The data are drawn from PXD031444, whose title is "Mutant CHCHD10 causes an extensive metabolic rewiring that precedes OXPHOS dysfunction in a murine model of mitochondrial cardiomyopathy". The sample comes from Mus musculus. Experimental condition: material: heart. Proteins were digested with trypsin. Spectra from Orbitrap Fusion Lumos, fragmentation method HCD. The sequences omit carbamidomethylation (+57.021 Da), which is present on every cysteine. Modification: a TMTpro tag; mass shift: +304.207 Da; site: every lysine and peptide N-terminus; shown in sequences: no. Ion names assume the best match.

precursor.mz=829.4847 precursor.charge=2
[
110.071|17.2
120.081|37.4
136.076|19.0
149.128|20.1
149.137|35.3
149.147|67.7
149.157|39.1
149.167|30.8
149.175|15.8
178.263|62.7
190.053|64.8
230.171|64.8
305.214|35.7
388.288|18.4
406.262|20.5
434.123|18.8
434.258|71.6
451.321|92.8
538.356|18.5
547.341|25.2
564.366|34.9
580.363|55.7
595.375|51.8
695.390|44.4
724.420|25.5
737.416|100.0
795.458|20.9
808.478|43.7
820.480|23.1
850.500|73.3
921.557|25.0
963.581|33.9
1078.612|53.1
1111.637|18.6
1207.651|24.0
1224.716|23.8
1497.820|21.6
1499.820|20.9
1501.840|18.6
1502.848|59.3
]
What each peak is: 451.321 is y1, 580.363 is y2, 695.390 is y3, 808.478 is y4, 921.557 is y5, 1111.637 is y6, 1224.716 is y7, 434.258 is b1, 547.341 is b2, 737.416 is b3, 850.500 is b4, 963.581 is b5, 1078.612 is b6, 1207.651 is b7, 406.262 is a1, 820.480 is precursor-H2O²⁺, 305.214 is intact tag
Sequence: ELW[Trp->Kynurenin]IIDEK
Reliability: 0.90
Calculated monoisotopic mass: 1656.9584 Da
Precursor error: -2.1 ppm
Protein match: Electron transfer flavoprotein-ubiquinone oxidoreductase, mitochondrial (Etfdh, Q921G7)
Observed mass: 1656.955 Da
Residues the ladder does not order: none